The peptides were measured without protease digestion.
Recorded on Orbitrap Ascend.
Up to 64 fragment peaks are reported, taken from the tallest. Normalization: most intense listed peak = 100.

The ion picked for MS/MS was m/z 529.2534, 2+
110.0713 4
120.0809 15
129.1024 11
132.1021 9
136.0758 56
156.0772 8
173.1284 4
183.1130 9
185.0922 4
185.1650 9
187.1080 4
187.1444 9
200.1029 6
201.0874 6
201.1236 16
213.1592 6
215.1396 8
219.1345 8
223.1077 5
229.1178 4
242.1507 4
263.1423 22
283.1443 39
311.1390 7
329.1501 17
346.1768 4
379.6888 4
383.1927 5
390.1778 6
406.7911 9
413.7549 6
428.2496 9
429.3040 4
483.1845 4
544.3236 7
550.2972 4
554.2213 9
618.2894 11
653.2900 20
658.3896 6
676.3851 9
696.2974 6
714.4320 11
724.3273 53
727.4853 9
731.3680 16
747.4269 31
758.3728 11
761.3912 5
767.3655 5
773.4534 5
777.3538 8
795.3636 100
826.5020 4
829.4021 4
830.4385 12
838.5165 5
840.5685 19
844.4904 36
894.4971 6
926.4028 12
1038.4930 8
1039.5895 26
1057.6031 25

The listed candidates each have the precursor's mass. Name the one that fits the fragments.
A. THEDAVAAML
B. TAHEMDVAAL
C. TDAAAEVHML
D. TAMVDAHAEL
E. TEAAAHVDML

Option: A; peptide: THEDAVAAML. Matches among the b and y ions: 8 for A, 2 for B, 4 for C, 2 for D and 4 for E.

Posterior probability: 99%
Fragment annotation: 110.0713 imm H, 132.1021 y_1, 242.1507 internal AVA, 263.1423 y_2, 483.1845 b_4, 554.2213 b_5, 653.2900 b_6, 724.3273 b_7, 767.3655 a_8, 777.3538 b_8-H2O, 795.3636 b_8, 926.4028 b_9